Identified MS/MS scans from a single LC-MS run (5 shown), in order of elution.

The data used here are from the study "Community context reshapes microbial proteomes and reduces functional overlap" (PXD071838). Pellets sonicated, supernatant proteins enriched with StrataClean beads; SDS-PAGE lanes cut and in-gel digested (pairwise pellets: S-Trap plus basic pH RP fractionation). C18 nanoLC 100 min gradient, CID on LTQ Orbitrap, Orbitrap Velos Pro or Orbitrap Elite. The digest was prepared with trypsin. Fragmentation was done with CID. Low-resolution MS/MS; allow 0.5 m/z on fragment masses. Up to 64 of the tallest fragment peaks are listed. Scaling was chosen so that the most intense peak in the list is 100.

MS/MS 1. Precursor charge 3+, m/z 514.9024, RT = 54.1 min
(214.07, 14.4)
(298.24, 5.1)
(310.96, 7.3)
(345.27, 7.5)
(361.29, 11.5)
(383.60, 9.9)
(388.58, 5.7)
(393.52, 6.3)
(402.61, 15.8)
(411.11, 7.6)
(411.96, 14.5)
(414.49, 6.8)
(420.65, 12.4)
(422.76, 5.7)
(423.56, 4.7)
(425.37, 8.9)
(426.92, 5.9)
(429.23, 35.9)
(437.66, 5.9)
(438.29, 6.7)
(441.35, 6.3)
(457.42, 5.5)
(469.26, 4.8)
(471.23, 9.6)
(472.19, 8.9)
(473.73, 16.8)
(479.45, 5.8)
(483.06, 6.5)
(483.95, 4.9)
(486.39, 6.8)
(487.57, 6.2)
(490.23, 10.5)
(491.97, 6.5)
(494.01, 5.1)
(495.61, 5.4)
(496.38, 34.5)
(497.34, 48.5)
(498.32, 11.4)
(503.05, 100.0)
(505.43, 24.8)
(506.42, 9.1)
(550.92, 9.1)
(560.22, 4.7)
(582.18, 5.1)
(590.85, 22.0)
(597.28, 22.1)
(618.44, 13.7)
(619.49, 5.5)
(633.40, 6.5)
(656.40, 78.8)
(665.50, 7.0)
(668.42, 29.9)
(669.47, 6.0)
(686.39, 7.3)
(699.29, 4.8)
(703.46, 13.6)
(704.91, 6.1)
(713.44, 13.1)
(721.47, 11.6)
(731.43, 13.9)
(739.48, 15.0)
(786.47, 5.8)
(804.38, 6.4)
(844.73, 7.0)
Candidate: VNMGDDATAATAFMK
Probability correct: 99%
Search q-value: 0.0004 | Protein: Listeria/Bacterioides repeat-containing protein (SAMN02745229_03511, A0A1M6DFM6) | Neutral mass: 1541.685 Da
Marked peaks:
(214.07, 14.4) [b2]
(298.24, 5.1) [?]
(310.96, 7.3) [?]
(345.27, 7.5) [b3]
(361.29, 11.5) [y7-H2O(2+)]
(383.60, 9.9) [?]
(388.58, 5.7) [?]
(393.52, 6.3) [?]
(402.61, 15.8) [?]
(411.11, 7.6) [?]
(411.96, 14.5) [y8-H2O(2+)]
(414.49, 6.8) [?]
(420.65, 12.4) [y8(2+)]
(422.76, 5.7) [?]
(423.56, 4.7) [?]
(425.37, 8.9) [y3]
(426.92, 5.9) [?]
(429.23, 35.9) [b9-H2O(2+)]
(437.66, 5.9) [?]
(438.29, 6.7) [?]
(441.35, 6.3) [?]
(457.42, 5.5) [?]
(469.26, 4.8) [?]
(471.23, 9.6) [?]
(472.19, 8.9) [?]
(473.73, 16.8) [b10(2+)]
(479.45, 5.8) [?]
(483.06, 6.5) [?]
(483.95, 4.9) [?]
(486.39, 6.8) [?]
(487.57, 6.2) [?]
(490.23, 10.5) [?]
(491.97, 6.5) [?]
(494.01, 5.1) [?]
(495.61, 5.4) [?]
(496.38, 34.5) [y4]
(497.34, 48.5) [?]
(498.32, 11.4) [?]
(503.05, 100.0) [?]
(505.43, 24.8) [?]
(506.42, 9.1) [?]
(550.92, 9.1) [b12-H2O(2+)]
(560.22, 4.7) [?]
(582.18, 5.1) [?]
(590.85, 22.0) [?]
(597.28, 22.1) [y5]
(618.44, 13.7) [?]
(619.49, 5.5) [?]
(633.40, 6.5) [b13(2+)]
(656.40, 78.8) [y13-H2O(2+)]
(665.50, 7.0) [y13(2+)]
(668.42, 29.9) [y6]
(669.47, 6.0) [y6 M+1]
(686.39, 7.3) [?]
(699.29, 4.8) [?]
(703.46, 13.6) [b7]
(704.91, 6.1) [?]
(713.44, 13.1) [y14-H2O(2+)]
(721.47, 11.6) [?]
(731.43, 13.9) [?]
(739.48, 15.0) [y7]
(786.47, 5.8) [?]
(804.38, 6.4) [b8]
(844.73, 7.0) [?]

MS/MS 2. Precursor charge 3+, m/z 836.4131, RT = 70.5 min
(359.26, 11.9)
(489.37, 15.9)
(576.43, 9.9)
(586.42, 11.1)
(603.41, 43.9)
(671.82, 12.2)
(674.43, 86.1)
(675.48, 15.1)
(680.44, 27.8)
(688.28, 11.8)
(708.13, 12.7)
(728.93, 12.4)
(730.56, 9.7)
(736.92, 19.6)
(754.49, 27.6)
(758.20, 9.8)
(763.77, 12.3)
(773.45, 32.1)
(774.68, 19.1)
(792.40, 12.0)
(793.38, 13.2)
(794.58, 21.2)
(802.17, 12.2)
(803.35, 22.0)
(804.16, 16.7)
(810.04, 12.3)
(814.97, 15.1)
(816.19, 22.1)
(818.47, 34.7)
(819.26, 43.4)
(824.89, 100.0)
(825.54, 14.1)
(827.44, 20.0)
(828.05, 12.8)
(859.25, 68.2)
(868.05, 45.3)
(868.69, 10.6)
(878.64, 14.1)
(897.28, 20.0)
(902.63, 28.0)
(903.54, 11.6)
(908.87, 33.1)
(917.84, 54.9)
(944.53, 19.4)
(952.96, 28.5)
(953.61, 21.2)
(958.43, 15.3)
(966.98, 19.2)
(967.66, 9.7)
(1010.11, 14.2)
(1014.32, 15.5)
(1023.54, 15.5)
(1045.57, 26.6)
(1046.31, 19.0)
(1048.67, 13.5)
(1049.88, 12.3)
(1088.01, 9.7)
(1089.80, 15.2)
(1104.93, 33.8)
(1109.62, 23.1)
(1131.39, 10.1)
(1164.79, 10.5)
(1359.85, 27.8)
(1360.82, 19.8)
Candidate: DLAYLEISALDKDGTEVANAQDR
Probability correct: 99%
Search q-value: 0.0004 | Protein: Beta-galactosidase (SAMN02745229_03263, A0A1M6C3T4) | Neutral mass: 2506.217 Da
Marked peaks:
(359.26, 11.9) [?]
(489.37, 15.9) [y4]
(576.43, 9.9) [b5]
(586.42, 11.1) [?]
(603.41, 43.9) [y5]
(671.82, 12.2) [?]
(674.43, 86.1) [y6]
(675.48, 15.1) [y6 M+1]
(680.44, 27.8) [?]
(688.28, 11.8) [?]
(708.13, 12.7) [?]
(728.93, 12.4) [?]
(730.56, 9.7) [?]
(736.92, 19.6) [?]
(754.49, 27.6) [?]
(758.20, 9.8) [?]
(763.77, 12.3) [?]
(773.45, 32.1) [y7]
(774.68, 19.1) [?]
(792.40, 12.0) [?]
(793.38, 13.2) [?]
(794.58, 21.2) [b15-H2O(2+)]
(802.17, 12.2) [y15(2+)]
(803.35, 22.0) [?]
(804.16, 16.7) [?]
(810.04, 12.3) [?]
(814.97, 15.1) [?]
(816.19, 22.1) [?]
(818.47, 34.7) [b7]
(819.26, 43.4) [?]
(824.89, 100.0) [?]
(825.54, 14.1) [?]
(827.44, 20.0) [?]
(828.05, 12.8) [?]
(859.25, 68.2) [b16-H2O(2+)]
(868.05, 45.3) [b16(2+)]
(868.69, 10.6) [?]
(878.64, 14.1) [?]
(897.28, 20.0) [?]
(902.63, 28.0) [?]
(903.54, 11.6) [?]
(908.87, 33.1) [?]
(917.84, 54.9) [b17(2+)]
(944.53, 19.4) [?]
(952.96, 28.5) [?]
(953.61, 21.2) [?]
(958.43, 15.3) [?]
(966.98, 19.2) [?]
(967.66, 9.7) [?]
(1010.11, 14.2) [b19(2+)]
(1014.32, 15.5) [?]
(1023.54, 15.5) [?]
(1045.57, 26.6) [b20(2+)]
(1046.31, 19.0) [?]
(1048.67, 13.5) [?]
(1049.88, 12.3) [?]
(1088.01, 9.7) [?]
(1089.80, 15.2) [b10]
(1104.93, 33.8) [y20(2+)]
(1109.62, 23.1) [b21(2+)]
(1131.39, 10.1) [?]
(1164.79, 10.5) [?]
(1359.85, 27.8) [?]
(1360.82, 19.8) [?]

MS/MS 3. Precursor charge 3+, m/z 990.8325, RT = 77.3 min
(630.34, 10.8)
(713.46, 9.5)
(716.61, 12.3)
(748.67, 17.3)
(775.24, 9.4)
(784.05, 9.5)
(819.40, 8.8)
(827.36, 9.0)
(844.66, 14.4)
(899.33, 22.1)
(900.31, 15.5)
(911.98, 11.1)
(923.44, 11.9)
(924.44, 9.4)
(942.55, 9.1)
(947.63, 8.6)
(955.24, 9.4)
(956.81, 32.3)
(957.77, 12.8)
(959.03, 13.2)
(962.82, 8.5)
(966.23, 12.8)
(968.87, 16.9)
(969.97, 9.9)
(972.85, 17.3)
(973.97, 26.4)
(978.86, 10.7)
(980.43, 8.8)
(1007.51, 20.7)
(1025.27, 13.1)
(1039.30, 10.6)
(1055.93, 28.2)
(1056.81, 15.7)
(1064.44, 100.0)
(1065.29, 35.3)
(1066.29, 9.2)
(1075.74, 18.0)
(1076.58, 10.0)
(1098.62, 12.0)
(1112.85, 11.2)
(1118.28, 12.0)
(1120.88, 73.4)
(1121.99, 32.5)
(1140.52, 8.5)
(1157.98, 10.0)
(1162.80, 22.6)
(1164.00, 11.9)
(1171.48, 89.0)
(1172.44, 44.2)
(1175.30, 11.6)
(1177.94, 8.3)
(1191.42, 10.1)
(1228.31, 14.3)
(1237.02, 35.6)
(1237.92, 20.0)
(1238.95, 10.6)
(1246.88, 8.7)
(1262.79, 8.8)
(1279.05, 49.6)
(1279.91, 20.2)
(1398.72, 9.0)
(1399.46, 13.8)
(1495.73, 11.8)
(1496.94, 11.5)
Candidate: YGDYMTLNTDTEAPVEVEILGAVDKVK
Probability correct: 90%
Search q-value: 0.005 | Protein: Uncharacterized protein (SAMN02745229_03863, A0A1M6F7G9) | Neutral mass: 2969.476 Da
Marked peaks:
(630.34, 10.8) [b5]
(713.46, 9.5) [?]
(716.61, 12.3) [y7]
(748.67, 17.3) [y14(2+)]
(775.24, 9.4) [?]
(784.05, 9.5) [y15(2+)]
(819.40, 8.8) [?]
(827.36, 9.0) [?]
(844.66, 14.4) [?]
(899.33, 22.1) [y17(2+)]
(900.31, 15.5) [?]
(911.98, 11.1) [?]
(923.44, 11.9) [?]
(924.44, 9.4) [?]
(942.55, 9.1) [y9]
(947.63, 8.6) [?]
(955.24, 9.4) [?]
(956.81, 32.3) [y18(2+)]
(957.77, 12.8) [?]
(959.03, 13.2) [?]
(962.82, 8.5) [?]
(966.23, 12.8) [?]
(968.87, 16.9) [?]
(969.97, 9.9) [?]
(972.85, 17.3) [?]
(973.97, 26.4) [?]
(978.86, 10.7) [?]
(980.43, 8.8) [?]
(1007.51, 20.7) [?]
(1025.27, 13.1) [?]
(1039.30, 10.6) [?]
(1055.93, 28.2) [?]
(1056.81, 15.7) [?]
(1064.44, 100.0) [y20(2+)]
(1065.29, 35.3) [?]
(1066.29, 9.2) [?]
(1075.74, 18.0) [?]
(1076.58, 10.0) [?]
(1098.62, 12.0) [?]
(1112.85, 11.2) [?]
(1118.28, 12.0) [?]
(1120.88, 73.4) [y21(2+)]
(1121.99, 32.5) [?]
(1140.52, 8.5) [?]
(1157.98, 10.0) [?]
(1162.80, 22.6) [?]
(1164.00, 11.9) [?]
(1171.48, 89.0) [y22(2+)]
(1172.44, 44.2) [?]
(1175.30, 11.6) [?]
(1177.94, 8.3) [?]
(1191.42, 10.1) [?]
(1228.31, 14.3) [?]
(1237.02, 35.6) [y23(2+)]
(1237.92, 20.0) [?]
(1238.95, 10.6) [?]
(1246.88, 8.7) [?]
(1262.79, 8.8) [?]
(1279.05, 49.6) [?]
(1279.91, 20.2) [?]
(1398.72, 9.0) [y13]
(1399.46, 13.8) [?]
(1495.73, 11.8) [y14]
(1496.94, 11.5) [?]

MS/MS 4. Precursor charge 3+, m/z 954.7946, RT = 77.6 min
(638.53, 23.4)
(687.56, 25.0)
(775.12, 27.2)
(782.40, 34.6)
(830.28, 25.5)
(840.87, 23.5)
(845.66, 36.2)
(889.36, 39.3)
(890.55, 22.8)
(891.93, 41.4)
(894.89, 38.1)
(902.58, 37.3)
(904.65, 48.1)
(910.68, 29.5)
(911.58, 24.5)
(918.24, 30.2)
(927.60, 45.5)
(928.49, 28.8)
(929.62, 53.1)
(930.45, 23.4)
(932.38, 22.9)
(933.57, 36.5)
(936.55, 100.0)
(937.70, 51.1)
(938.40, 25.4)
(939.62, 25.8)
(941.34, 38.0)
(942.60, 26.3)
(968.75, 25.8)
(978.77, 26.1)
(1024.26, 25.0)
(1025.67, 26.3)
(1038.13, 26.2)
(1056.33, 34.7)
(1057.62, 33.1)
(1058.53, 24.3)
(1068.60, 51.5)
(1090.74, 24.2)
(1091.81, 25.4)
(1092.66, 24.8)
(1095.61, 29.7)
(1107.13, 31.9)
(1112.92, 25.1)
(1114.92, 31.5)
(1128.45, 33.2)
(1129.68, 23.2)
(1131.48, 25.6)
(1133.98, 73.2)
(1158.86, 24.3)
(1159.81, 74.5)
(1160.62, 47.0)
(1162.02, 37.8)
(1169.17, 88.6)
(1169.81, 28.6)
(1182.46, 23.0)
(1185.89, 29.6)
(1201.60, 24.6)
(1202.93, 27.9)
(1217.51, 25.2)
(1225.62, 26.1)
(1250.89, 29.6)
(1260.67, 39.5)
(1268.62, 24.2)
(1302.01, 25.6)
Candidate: GIELIASENFVSDQVMEAM[Oxidation]GSYLTNK
Probability correct: 85%
Runners-up: GIELIASENFVSDQVM[Oxidation]EAMGSYLTNK [5%]
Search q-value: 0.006 | Protein: Serine hydroxymethyltransferase (glyA, A0A1M7NUS4) | Neutral mass: 2861.362 Da
Marked peaks (top candidate):
(638.53, 23.4) [y5]
(687.56, 25.0) [?]
(775.12, 27.2) [?]
(782.40, 34.6) [y7]
(830.28, 25.5) [?]
(840.87, 23.5) [?]
(845.66, 36.2) [y15(2+)]
(889.36, 39.3) [?]
(890.55, 22.8) [?]
(891.93, 41.4) [?]
(894.89, 38.1) [y16(2+)]
(902.58, 37.3) [?]
(904.65, 48.1) [?]
(910.68, 29.5) [?]
(911.58, 24.5) [?]
(918.24, 30.2) [?]
(927.60, 45.5) [b9]
(928.49, 28.8) [b9 M+1]
(929.62, 53.1) [y8]
(930.45, 23.4) [y8 M+1]
(932.38, 22.9) [b17(2+)]
(933.57, 36.5) [?]
(936.55, 100.0) [?]
(937.70, 51.1) [?]
(938.40, 25.4) [?]
(939.62, 25.8) [?]
(941.34, 38.0) [?]
(942.60, 26.3) [?]
(968.75, 25.8) [y17(2+)]
(978.77, 26.1) [?]
(1024.26, 25.0) [?]
(1025.67, 26.3) [y18(2+)]
(1038.13, 26.2) [?]
(1056.33, 34.7) [?]
(1057.62, 33.1) [?]
(1058.53, 24.3) [?]
(1068.60, 51.5) [?]
(1090.74, 24.2) [?]
(1091.81, 25.4) [?]
(1092.66, 24.8) [?]
(1095.61, 29.7) [?]
(1107.13, 31.9) [?]
(1112.92, 25.1) [?]
(1114.92, 31.5) [?]
(1128.45, 33.2) [?]
(1129.68, 23.2) [?]
(1131.48, 25.6) [?]
(1133.98, 73.2) [y20(2+)]
(1158.86, 24.3) [?]
(1159.81, 74.5) [?]
(1160.62, 47.0) [?]
(1162.02, 37.8) [?]
(1169.17, 88.6) [y21(2+)]
(1169.81, 28.6) [?]
(1182.46, 23.0) [?]
(1185.89, 29.6) [?]
(1201.60, 24.6) [?]
(1202.93, 27.9) [?]
(1217.51, 25.2) [?]
(1225.62, 26.1) [y22(2+)]
(1250.89, 29.6) [?]
(1260.67, 39.5) [y11]
(1268.62, 24.2) [?]
(1302.01, 25.6) [b24(2+)]

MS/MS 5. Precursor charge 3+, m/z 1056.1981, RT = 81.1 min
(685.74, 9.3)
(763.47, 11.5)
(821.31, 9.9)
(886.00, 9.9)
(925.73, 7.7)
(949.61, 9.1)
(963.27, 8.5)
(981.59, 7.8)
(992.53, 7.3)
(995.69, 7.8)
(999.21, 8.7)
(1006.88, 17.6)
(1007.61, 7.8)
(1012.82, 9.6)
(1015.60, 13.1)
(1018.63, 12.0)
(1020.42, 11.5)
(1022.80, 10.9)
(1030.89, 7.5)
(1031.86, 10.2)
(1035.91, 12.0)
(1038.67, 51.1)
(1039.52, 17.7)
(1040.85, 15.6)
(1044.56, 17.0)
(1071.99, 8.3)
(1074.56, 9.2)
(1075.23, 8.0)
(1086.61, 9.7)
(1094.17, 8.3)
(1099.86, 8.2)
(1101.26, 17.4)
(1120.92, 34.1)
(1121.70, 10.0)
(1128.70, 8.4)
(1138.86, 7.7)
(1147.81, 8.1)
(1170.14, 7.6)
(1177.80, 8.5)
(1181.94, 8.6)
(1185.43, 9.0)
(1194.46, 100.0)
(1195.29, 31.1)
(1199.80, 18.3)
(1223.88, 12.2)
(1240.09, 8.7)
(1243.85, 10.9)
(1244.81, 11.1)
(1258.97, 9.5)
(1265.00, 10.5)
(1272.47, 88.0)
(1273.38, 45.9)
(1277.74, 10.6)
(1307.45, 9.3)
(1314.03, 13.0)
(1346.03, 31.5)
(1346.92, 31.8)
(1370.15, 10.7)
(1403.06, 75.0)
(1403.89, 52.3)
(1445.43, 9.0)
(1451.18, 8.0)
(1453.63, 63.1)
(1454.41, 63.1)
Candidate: NFTNFGVFVELEEGVDGLIHISDLSWTK
Probability correct: 90%
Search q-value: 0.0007 | Neutral mass: 3165.572 Da
Marked peaks:
(685.74, 9.3) [?]
(763.47, 11.5) [?]
(821.31, 9.9) [y15(2+)]
(886.00, 9.9) [?]
(925.73, 7.7) [?]
(949.61, 9.1) [y8]
(963.27, 8.5) [?]
(981.59, 7.8) [?]
(992.53, 7.3) [?]
(995.69, 7.8) [?]
(999.21, 8.7) [?]
(1006.88, 17.6) [y18(2+)]
(1007.61, 7.8) [?]
(1012.82, 9.6) [?]
(1015.60, 13.1) [?]
(1018.63, 12.0) [?]
(1020.42, 11.5) [?]
(1022.80, 10.9) [?]
(1030.89, 7.5) [?]
(1031.86, 10.2) [?]
(1035.91, 12.0) [?]
(1038.67, 51.1) [?]
(1039.52, 17.7) [?]
(1040.85, 15.6) [?]
(1044.56, 17.0) [?]
(1071.99, 8.3) [?]
(1074.56, 9.2) [?]
(1075.23, 8.0) [?]
(1086.61, 9.7) [y9]
(1094.17, 8.3) [?]
(1099.86, 8.2) [?]
(1101.26, 17.4) [?]
(1120.92, 34.1) [y20(2+)]
(1121.70, 10.0) [?]
(1128.70, 8.4) [?]
(1138.86, 7.7) [?]
(1147.81, 8.1) [?]
(1170.14, 7.6) [?]
(1177.80, 8.5) [?]
(1181.94, 8.6) [?]
(1185.43, 9.0) [?]
(1194.46, 100.0) [y21(2+)]
(1195.29, 31.1) [?]
(1199.80, 18.3) [y10]
(1223.88, 12.2) [?]
(1240.09, 8.7) [?]
(1243.85, 10.9) [y22(2+)]
(1244.81, 11.1) [?]
(1258.97, 9.5) [?]
(1265.00, 10.5) [?]
(1272.47, 88.0) [y23(2+)]
(1273.38, 45.9) [?]
(1277.74, 10.6) [?]
(1307.45, 9.3) [?]
(1314.03, 13.0) [?]
(1346.03, 31.5) [y24(2+)]
(1346.92, 31.8) [?]
(1370.15, 10.7) [?]
(1403.06, 75.0) [y25(2+)]
(1403.89, 52.3) [?]
(1445.43, 9.0) [?]
(1451.18, 8.0) [?]
(1453.63, 63.1) [y26(2+)]
(1454.41, 63.1) [?]